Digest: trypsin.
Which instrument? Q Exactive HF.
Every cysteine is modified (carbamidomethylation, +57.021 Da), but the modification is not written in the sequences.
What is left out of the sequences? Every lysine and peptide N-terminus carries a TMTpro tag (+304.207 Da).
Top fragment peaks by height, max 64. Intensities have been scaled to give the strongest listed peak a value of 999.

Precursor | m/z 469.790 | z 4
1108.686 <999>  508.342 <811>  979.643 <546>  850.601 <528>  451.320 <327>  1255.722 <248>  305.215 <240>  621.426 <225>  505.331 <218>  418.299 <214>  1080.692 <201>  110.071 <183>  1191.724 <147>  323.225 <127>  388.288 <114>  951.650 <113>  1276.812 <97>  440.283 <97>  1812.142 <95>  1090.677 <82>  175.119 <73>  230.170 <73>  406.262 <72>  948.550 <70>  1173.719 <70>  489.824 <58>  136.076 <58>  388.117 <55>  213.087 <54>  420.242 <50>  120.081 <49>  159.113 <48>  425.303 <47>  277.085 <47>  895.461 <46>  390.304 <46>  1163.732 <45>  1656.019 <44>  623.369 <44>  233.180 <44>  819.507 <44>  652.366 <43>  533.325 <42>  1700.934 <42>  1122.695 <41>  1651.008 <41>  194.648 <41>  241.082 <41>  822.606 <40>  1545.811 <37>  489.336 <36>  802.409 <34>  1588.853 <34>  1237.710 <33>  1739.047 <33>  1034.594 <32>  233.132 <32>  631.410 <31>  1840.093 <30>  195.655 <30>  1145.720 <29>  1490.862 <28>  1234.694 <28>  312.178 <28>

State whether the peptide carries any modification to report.
Yes; oxidation on M5.

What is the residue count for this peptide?
8 residues in total.

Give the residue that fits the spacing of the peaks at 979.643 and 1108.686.
Observed difference: 129.043. Matching residue: glutamate (E). Residue mass: 129.043.

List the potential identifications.
LKEEM(+15.99)LGK (confident)

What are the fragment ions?
1108.69 b4, 508.34 y2, 979.64 b3, 850.60 b2, 451.32 y1, 1255.72 b5, 305.22 tag ion, 621.43 y3, 418.30 b1, 1080.69 a4, 1191.72 b5-CH4SO, 951.65 a3, 1090.68 b4-H2O, 277.09 internal EM(+15.99), 390.30 a1, 822.61 a2, 1237.71 b5-H2O

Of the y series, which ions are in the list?
y1, y2 and y3.

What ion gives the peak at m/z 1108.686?
The peak at m/z 1108.686 is b4: the first 4 residues (LKEE), charge 1+.

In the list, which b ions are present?
b1, b2, b3, b4 and b5.

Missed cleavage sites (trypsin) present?
Yes: after K2 (1 in all).